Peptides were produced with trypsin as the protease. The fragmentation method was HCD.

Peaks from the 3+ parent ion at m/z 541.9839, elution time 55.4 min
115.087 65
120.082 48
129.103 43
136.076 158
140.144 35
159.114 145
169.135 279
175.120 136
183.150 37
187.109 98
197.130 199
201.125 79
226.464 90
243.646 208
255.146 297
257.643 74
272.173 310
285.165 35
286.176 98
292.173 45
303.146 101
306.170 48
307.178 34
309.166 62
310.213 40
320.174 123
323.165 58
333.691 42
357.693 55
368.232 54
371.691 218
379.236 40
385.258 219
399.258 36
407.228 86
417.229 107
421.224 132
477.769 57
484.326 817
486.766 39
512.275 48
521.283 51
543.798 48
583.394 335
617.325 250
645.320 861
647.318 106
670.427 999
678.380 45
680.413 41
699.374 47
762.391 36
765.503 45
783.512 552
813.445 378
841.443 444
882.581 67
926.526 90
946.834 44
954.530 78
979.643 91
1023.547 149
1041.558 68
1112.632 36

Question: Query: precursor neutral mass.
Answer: Subtract 1.00728 from the m/z and multiply the result by 3: 1622.930 Da.

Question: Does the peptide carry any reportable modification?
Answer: The answer is no.

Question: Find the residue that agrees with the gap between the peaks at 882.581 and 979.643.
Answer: The spacing of 97.062 matches proline (P), whose residue mass is 97.053.

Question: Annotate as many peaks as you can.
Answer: y1 +R at 175.120, y2 +P at 272.173, y3 +I at 385.258, y4 +V at 484.326, y5 +V at 583.394, y6 +S at 670.427, y7 +L at 783.512, y8 +V at 882.581, y9 +P at 979.643, b2 +YR at 320.174, b3 +P at 417.229, b4 2+ +P at 257.643, b5 +M at 645.320, b5 2+ at 323.165, b6 2+ +P at 371.691, b7 +V at 841.443, b7 2+ at 421.224, b8 +L at 954.530, b8 2+ at 477.769, b9 +S at 1041.558, b9 2+ at 521.283, y2-NH3 at 255.146, y3-NH3 at 368.232, y7-H2O at 765.503, b2-NH3 at 303.146, b9-H2O at 1023.547, b9-H2O 2+ at 512.275, a5 at 617.325, a7 at 813.445, a8 at 926.526, int. SV-CO at 159.114, int. PV-CO at 169.135, int. SV at 187.109, int. PV at 197.130, int. LS at 201.125, int. SVV at 286.176, int. PVL at 310.213, immonium Y at 136.076

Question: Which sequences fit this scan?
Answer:
1. YRPPMPVLSVVIPR (0.99)

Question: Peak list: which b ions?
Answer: b2, b3, b4, b5, b6, b7, b8 and b9.

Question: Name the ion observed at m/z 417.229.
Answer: m/z 417.229: b3, the first 3 residues (YRP), charge 1+.

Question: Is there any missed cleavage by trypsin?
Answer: None.